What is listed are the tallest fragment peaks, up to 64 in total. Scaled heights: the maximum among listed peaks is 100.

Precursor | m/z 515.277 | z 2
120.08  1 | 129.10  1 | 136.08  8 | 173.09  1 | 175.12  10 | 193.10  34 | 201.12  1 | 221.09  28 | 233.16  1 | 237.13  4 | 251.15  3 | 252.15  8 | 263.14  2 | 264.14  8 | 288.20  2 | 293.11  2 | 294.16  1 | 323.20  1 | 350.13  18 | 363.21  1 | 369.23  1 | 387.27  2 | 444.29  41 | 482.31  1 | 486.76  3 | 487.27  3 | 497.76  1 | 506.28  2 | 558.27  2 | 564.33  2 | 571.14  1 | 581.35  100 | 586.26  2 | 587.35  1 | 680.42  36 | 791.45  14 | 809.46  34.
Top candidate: GYEVHGVLR [very high, 99%]
Modified residues: none; Chemical formula: C46H72N14O13; Theoretical neutral mass: 1028.5403 Da; Matched intensity: 91%; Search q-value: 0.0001; Taxon: Trichoplusia ni; Order not shown by the fragments: none
Fragment matches:
  175.12 y1
  288.20 y2
  387.27 y3
  444.29 y4
  581.35 y5
  680.42 y6
  809.46 y7
  486.76 y8²⁺
  221.09 b2
  350.13 b3
  586.26 b5
  564.33 y5-NH3
  791.45 y7-H2O
  193.10 a2
  558.27 a5
  506.28 prec-H2O²⁺
  237.13 internal VH
  293.11 internal YE
  294.16 internal VHG
  136.08 imm. Y
  487.27 y8²⁺ 13C

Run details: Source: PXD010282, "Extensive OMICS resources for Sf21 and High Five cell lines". The study covers Spodoptera frugiperda and Trichoplusia ni. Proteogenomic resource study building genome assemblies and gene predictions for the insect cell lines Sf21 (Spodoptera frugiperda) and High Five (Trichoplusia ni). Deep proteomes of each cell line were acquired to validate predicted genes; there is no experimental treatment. Conditions of this sample: strain: High Five; material: cells; extract: tryptic peptides, high pH reversed-phase prefractionated; method: MaxQuant Andromeda peak list, HCD FTMS. The protein sample was treated with trypsin for digestion. These are deconvoluted peaks, so an ion of higher charge, the precursor included, can appear at its 1+ m/z.